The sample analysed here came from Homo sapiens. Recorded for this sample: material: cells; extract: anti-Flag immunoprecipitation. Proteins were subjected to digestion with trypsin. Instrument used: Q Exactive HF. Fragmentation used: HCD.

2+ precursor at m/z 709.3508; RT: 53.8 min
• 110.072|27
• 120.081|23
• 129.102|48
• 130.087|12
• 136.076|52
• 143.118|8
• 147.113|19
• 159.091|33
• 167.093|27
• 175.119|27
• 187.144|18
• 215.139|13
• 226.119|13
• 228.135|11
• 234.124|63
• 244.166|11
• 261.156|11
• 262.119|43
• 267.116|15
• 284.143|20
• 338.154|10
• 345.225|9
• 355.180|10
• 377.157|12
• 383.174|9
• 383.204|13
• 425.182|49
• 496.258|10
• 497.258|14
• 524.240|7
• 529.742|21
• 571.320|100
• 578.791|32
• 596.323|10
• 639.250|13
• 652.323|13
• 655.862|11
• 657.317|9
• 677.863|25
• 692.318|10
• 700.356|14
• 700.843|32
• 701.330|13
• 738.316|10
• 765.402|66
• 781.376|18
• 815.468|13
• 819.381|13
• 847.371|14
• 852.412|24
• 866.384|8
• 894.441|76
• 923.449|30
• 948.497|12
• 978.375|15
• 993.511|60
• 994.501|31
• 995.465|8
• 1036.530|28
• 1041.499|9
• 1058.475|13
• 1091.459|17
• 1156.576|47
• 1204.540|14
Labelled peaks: 175.119 y1; 345.225 y3; 571.320 y5; 765.402 y6; 383.204 y6++; 894.441 y7; 993.511 y8; 497.258 y8++; 1156.576 y9; 578.791 y9++; 652.323 y10++; 262.119 b2; 425.182 b3; 847.371 b6; 234.124 a2; 819.381 a6; 110.072 immonium H; 120.081 immonium F; 136.076 immonium Y
Sequences that fit: {"NFYVEH[Carbamidomethyl]PEVAR": "probable"}
Mods: carbamidomethylation on H6; Elemental formula: C64H92N18O19; Calculated mass: 1416.6786 Da; Protein: Probable ATP-dependent RNA helicase DDX17 (DDX17, Q92841); Residues: 133-143; Residues whose order the peaks leave open: P7-E8, V9-A10